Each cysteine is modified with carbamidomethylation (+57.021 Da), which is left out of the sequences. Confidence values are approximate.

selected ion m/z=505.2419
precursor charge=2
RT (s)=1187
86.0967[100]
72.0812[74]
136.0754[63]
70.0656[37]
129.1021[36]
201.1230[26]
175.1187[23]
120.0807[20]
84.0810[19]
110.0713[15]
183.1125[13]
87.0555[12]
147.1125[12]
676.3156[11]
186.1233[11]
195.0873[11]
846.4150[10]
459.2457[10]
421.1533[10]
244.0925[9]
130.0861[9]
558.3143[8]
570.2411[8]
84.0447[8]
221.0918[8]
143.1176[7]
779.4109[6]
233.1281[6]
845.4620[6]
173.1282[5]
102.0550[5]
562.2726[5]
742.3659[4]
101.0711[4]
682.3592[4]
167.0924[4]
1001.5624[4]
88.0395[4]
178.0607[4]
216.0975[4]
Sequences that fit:
1) YGLNNWSR: 0.90
Modifications: none
Elemental formula: C45H64N14O13
Monoisotopic mass: 1008.4777 Da
Explained intensity: 36%
Bonds covered: 4 of 7
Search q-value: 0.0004
Neutral mass: 1008.469 Da
Assignments: 175.1187 (y1), 676.3156 (y5), 846.4150 (y7), 221.0918 (b2), 86.0967 (Imm-L/I), 87.0555 (Imm-N), 136.0754 (Imm-Y)

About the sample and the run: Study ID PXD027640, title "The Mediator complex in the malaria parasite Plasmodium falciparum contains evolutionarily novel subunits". The sample was prepared from Plasmodium falciparum 3D7. Co-immunoprecipitation of HA-tagged PfMed31 from P. falciparum 3D7 parasites; bound proteins analysed by LC-MS/MS on a Q Exactive. Sample details: strain: 3D7; genotype: PfMed31 HA-tagged; treatment: bait: PfMed31-HA. The protein sample was treated with trypsin for digestion. Recorded on Q Exactive.